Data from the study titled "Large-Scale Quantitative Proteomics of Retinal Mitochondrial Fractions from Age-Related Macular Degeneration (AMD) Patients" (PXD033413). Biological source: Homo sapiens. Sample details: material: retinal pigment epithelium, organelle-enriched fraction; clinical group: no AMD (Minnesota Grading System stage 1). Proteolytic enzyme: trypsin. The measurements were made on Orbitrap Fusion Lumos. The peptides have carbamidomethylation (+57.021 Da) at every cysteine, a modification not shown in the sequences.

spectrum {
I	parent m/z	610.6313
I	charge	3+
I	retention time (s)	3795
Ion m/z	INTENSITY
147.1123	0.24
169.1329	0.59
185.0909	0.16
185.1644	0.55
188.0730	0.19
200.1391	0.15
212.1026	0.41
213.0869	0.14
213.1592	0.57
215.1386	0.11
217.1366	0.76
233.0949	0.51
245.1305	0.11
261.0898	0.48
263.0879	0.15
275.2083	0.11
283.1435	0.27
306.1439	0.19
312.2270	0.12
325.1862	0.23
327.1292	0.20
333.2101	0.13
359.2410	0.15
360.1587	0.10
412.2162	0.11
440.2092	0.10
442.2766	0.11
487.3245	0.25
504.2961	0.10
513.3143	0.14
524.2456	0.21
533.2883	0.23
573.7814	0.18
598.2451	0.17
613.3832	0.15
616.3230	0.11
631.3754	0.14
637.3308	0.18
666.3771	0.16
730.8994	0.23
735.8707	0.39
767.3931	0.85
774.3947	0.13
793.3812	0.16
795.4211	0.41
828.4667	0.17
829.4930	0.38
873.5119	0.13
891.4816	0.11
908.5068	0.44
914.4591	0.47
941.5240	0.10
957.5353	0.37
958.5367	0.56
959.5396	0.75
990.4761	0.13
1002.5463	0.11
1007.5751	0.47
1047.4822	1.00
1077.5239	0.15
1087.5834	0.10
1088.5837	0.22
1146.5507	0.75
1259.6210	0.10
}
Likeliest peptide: IMDPNIVGSEHYDVAR(me)
Conf.: 80%
Close rivals: IMDPNIVGSEHYD(me)VAR [5%]
Localization is not certain.
Source protein: ATP synthase F(1) complex subunit beta, mitochondrial (ATP5F1B, P06576); Organism: Homo sapiens; Neutral mass: 1828.872 Da
What each peak is, assuming the first: 359.2410 -> y3+; 637.3308 -> y5+; 774.3947 -> y6+; 990.4761 -> y8+; 1047.4822 -> y9+; 524.2456 -> y9++; 1146.5507 -> y10+; 573.7814 -> y10++; 1259.6210 -> y11+; 735.8707 -> y13++; 793.3812 -> y14++; 245.1305 -> b2+; 360.1587 -> b3+; 217.1366 -> a2+; 325.1862 -> PNI internal; 327.1292 -> DPN internal